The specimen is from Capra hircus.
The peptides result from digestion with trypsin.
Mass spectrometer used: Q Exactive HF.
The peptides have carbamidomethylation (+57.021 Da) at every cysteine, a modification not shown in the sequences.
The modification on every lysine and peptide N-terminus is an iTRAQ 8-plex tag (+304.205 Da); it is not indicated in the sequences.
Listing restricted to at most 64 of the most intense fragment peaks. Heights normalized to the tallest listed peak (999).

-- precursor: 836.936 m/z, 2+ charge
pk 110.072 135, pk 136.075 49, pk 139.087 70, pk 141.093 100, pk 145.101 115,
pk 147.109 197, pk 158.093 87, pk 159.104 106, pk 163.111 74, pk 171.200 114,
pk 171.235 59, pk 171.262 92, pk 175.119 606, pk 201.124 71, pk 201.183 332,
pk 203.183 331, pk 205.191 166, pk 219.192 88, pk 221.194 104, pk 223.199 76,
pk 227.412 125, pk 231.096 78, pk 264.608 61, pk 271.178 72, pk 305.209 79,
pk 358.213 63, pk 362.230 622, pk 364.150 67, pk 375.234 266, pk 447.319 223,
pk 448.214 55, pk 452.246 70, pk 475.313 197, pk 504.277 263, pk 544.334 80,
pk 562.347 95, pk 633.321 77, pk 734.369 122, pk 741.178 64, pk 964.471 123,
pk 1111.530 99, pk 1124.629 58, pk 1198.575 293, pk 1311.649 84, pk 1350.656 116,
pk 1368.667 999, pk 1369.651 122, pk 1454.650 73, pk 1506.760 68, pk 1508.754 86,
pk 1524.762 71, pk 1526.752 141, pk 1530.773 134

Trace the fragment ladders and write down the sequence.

The precursor m/z of 836.936 at charge 2+ translates to a neutral mass of 1671.857 Da.

Series: y; read from: C-terminus; start: water plus a proton (19.018):
y1 175.119: +156.101 = R
y3 375.234: +200.115 = a gap consistent with L/I + S, or T + V
y4 504.277: +129.043 = E
y5 633.321: +129.044 = E
y6 734.369: +101.048 = T
y8 964.471: +230.102 = a gap consistent with E + T, or M + V
y9 1111.530: +147.059 = F
y10 1198.575: +87.045 = S
y11 1311.649: +113.074 = L/I
The last y ion falls 361.22 short of MH+, which corresponds to G with the terminal +304.21

Series: b; read from: N-terminus; start: a proton (1.007):
b1 362.230: +361.223 = G with the terminal +304.21
b2 475.313: +113.083 = L/I
b3 562.347: +87.034 = S

These singly charged ions give only part of the sequence: GLSF[230.102 Da]TEE[200.115 Da]R. L = Leu or Ile.

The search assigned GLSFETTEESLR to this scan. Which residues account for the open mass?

230.102 = ET (calculated 230.090)
200.115 = SL (calculated 200.116)
Its calculated mass is 1671.862 Da, and the precursor gives 1671.857.

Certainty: 0.99
Fragment annotation: 362.230 = b(1) | 175.119 = y(1) | 1198.575 = y(10) | 375.234 = y(3) | 504.277 = y(4) | 447.319 = a(2) | 475.313 = b(2) | 964.471 = y(8) | 734.369 = y(6) | 1111.530 = y(9) | 562.347 = b(3) | 158.093 = y(1)-NH3 | 1311.649 = y(11) | 544.334 = b(3)-H2O | 231.096 = internal-ET | 633.321 = y(5) | 271.178 = y(2)-NH3 | 201.124 = internal-LS | 364.150 = internal-SFE | 358.213 = y(3)-NH3